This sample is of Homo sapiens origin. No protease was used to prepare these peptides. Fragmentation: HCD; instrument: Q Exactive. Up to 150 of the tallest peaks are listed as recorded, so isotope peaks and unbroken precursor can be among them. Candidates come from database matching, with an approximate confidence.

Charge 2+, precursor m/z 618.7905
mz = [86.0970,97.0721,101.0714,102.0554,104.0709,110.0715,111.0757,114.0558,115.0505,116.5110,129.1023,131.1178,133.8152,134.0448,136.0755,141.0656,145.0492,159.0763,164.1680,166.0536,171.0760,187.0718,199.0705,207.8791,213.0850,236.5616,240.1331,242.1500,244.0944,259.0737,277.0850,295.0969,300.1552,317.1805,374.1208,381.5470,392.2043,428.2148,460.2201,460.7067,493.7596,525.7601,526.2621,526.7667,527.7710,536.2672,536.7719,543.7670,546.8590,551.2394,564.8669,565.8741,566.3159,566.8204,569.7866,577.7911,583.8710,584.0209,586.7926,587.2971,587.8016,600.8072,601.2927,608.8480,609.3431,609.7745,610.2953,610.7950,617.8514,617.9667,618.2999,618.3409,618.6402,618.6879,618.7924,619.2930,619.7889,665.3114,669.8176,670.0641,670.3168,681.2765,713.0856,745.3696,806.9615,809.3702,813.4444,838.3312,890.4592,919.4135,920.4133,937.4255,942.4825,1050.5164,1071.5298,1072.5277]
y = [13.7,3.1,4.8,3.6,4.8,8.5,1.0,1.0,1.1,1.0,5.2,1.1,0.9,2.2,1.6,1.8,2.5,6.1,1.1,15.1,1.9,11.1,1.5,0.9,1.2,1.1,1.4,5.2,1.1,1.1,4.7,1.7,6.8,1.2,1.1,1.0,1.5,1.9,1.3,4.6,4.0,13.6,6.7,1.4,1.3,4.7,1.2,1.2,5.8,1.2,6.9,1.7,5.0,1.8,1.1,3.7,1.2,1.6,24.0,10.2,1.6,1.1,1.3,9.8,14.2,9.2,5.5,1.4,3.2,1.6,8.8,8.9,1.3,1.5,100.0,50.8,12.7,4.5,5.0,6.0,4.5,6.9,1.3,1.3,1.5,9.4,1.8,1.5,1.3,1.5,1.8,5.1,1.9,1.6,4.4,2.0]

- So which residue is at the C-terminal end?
  M, that is, methionine.

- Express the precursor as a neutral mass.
  The expression (m/z − 1.00728) × 2 evaluates to 1235.566 Da.

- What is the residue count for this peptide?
  10 residues long.

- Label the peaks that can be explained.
  166.0536 [y1 +M[Oxidation]]; 295.0969 [y2 +E]; 681.2765 [y5 +KEE]; 809.3702 [y6 +K]; 937.4255 [y7 +Q]; 1050.5164 [y8 +L]; 525.7601 [y8(2+)]; 187.0718 [b2 +GE]; 300.1552 [b3 +L]; 428.2148 [b4 +Q]; 813.4444 [b7 +KKE]; 942.4825 [b8 +E]; 1071.5298 [b9 +E]; 536.2672 [b9(2+)]; 277.0850 [y2-18]; 745.3696 [y6-64]; 919.4135 [y7-18]; 920.4133 [y7-17]; 460.2201 [y7-18(2+)]; 460.7067 [y7-17(2+)]; 493.7596 [y8-64(2+)]; 159.0763 [a2]; 586.7926 [p-64(2+)]; 618.7924 [p(2+)]; 86.0970 [imm L/I]; 101.0714 [imm Q]; 102.0554 [imm E]; 526.2621 [y8(2+) isotope]; 526.7667 [y8(2+) 2nd isotope]; 536.7719 [b9(2+) isotope]; 587.2971 [p-64(2+) isotope]; 587.8016 [p-64(2+) 2nd isotope]; 619.2930 [p(2+) isotope]; 619.7889 [p(2+) 2nd isotope]; 1072.5277 [b9 isotope]

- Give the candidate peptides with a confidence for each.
  1) GELQKKEEEM[Oxidation] | very high, 99%

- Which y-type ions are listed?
  y1, y2, y5, y6, y7 and y8.

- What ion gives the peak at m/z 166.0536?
  The peak at m/z 166.0536 is assigned to y1, which represents the last residue (M), charge 1+.

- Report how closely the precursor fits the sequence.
  Calculation gives m/z 618.7925, hence an error of -3.2 ppm.